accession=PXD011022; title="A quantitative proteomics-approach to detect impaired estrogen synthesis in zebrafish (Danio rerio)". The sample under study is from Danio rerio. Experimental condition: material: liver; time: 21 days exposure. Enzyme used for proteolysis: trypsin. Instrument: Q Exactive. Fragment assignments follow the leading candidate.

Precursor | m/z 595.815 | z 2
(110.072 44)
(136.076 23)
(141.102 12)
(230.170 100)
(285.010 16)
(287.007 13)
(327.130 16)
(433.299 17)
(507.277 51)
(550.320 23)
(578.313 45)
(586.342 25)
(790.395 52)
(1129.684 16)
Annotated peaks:
507.277 → b2 +[TMT6plex]-YN
578.313 → b3 +A
790.395 → b5 +PD
550.320 → a3
136.076 → Y immonium
230.170 → intact tag
First choice: [TMT6plex]-YNAPDTPAL [low]
Precursor neutral mass: 1189.615 Da